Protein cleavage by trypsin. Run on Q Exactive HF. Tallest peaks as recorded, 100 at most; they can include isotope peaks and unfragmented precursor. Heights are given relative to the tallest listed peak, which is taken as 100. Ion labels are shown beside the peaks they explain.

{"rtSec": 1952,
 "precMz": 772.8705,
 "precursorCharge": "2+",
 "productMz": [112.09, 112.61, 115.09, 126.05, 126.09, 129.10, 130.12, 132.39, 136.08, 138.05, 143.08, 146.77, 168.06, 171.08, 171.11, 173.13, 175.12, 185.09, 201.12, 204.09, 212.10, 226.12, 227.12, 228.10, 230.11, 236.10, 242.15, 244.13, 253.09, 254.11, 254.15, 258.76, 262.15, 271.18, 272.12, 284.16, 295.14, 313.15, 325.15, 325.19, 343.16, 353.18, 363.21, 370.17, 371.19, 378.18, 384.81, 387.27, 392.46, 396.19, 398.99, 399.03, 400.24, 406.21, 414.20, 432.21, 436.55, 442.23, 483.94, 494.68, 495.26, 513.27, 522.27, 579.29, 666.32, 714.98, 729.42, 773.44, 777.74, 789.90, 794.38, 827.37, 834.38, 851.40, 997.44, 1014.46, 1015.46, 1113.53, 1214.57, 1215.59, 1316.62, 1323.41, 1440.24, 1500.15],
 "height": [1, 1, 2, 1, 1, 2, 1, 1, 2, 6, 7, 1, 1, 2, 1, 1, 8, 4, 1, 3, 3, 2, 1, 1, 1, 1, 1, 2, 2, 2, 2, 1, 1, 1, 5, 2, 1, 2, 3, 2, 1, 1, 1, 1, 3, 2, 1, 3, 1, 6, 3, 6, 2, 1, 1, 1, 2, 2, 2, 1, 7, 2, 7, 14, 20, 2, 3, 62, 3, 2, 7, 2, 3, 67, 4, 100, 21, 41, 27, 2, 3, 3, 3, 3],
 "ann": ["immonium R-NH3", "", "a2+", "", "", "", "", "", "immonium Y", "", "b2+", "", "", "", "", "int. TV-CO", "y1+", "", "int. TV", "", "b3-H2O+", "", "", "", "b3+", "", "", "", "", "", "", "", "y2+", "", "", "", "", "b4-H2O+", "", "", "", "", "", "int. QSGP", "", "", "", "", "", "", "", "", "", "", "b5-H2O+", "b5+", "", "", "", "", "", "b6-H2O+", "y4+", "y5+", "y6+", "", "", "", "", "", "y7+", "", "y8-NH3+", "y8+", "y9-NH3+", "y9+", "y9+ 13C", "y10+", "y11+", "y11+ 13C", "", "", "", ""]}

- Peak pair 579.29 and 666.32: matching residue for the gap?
  Subtraction gives 87.03, which matches the residue mass of serine (S) (87.03).

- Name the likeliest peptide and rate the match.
    AASTTVYGQSGPYSR	99%

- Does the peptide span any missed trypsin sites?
  Zero.

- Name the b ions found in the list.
  b2, b3 and b5.

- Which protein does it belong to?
  PDZ domain-containing protein (A0A3Q0KR42), residues 115 to 129; number of other genes with the same peptide: 2.

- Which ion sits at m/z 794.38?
  m/z 794.38 is due to y7+, that is, the last 7 residues (QSGPYSR), charge 1+.